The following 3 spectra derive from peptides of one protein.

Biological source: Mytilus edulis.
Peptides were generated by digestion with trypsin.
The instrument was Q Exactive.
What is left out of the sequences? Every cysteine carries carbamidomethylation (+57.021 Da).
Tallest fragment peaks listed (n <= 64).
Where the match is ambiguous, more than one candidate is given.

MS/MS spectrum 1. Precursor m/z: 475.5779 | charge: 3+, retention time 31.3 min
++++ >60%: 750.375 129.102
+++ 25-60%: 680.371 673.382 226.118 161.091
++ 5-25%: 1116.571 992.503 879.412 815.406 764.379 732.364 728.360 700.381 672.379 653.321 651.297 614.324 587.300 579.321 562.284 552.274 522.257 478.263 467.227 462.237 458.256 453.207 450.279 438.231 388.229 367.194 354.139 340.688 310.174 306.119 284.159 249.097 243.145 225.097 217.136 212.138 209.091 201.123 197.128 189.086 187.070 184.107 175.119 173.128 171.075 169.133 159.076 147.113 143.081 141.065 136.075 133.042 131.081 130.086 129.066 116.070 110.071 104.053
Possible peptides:
1) TSLMNKPGSAAGYK: 0.99
Assignments: {"imm M": 104.053, "y1-H2O": 129.102, "y1-NH3": 130.086, "imm Y": 136.075, "y1": 147.113, "a2": 161.091, "b2-H2O": 171.075, "b2": 189.086, "b3-H2O": 284.159, "y2": 310.174, "y3": 367.194, "y4": 438.231, "y11 2+": 562.284, "y7": 653.321, "y8-H2O": 732.364, "y8": 750.375, "y10": 992.503}

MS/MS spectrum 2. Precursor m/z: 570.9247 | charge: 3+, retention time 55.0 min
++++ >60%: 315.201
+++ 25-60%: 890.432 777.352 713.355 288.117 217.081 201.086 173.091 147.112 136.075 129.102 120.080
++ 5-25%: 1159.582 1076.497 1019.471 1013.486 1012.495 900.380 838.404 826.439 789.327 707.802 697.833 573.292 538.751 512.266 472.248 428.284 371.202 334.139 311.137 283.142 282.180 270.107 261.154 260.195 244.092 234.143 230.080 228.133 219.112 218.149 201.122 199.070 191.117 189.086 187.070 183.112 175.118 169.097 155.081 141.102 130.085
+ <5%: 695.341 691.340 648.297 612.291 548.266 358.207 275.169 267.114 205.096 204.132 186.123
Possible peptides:
1) AESEAFGELGM[Oxidation]TTHSK: 0.99
Assignments: {"imm F": 120.080, "y1-H2O": 129.102, "y1-NH3": 130.085, "y1": 147.112, "a2": 173.091, "b2": 201.086, "y2": 234.143, "b3-H2O": 270.107, "b3": 288.117, "internal FGE": 334.139, "y3": 371.202, "y4": 472.248, "y10 2+": 538.751, "y5": 573.292, "y11 2+": 612.291, "y7-CH4SO": 713.355, "y7": 777.352, "y8-CH4SO": 826.439, "y8": 890.432, "y10-CH4SO": 1012.495, "y9": 1019.471, "y10": 1076.497}

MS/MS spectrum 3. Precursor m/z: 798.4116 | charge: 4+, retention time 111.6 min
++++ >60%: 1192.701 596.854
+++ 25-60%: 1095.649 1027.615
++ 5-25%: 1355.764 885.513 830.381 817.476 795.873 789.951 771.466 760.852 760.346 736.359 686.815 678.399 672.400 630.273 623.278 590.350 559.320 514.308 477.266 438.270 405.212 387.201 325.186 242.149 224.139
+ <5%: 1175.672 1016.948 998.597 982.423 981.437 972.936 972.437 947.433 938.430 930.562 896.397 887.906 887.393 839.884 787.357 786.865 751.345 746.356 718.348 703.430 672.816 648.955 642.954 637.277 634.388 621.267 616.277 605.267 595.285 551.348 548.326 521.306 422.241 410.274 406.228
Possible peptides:
1) EVEQHIPEHCIFASNTSALPINLIATASK: 0.99
Assignments: {"internal PIN": 325.186, "y4": 406.228, "internal LPIN": 438.270, "y5": 477.266, "y10 2+": 514.308, "y6": 590.350, "a5": 595.285, "b5-H2O": 605.267, "b10-H2O 2+": 621.267, "b5": 623.278, "b10 2+": 630.273, "internal PEHCI": 637.277, "b11 2+": 686.815, "y7": 703.430, "b6-H2O": 718.348, "b6": 736.359, "b12-H2O 2+": 751.345, "b12 2+": 760.346, "b12 2+ iso1": 760.852, "b13-H2O 2+": 786.865, "b13-NH3 2+": 787.357, "b13 2+": 795.873, "y8": 817.476, "b14-H2O 2+": 830.381, "b15-H2O 2+": 887.393, "b15-NH3 2+": 887.906, "b15 2+": 896.397, "y9": 930.562, "b16-NH3 2+": 938.430, "b17-H2O 2+": 981.437, "b18-H2O 2+": 1016.948, "y10": 1027.615}
Probable second peptide in the scan: QIYPPINVLPSLSR/2 at m/z 798.96, with b2 242.149, b3 405.212, y5 559.320, y6 672.400, y7 771.466, y8 885.513, y9 998.597, y10 1095.649, y11 1192.701, y12 1355.764

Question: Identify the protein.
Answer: enoyl-CoA hydratase (MEDL_21747, A0A8S3RDS9).

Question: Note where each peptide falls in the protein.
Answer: TSLMNKPGSAAGYK (309-322), AESEAFGELGMTTHSK (323-338), EVEQHIPEHCIFASNTSALPINLIATASK (462-490).

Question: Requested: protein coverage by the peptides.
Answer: 59 of its 722 residues (8%).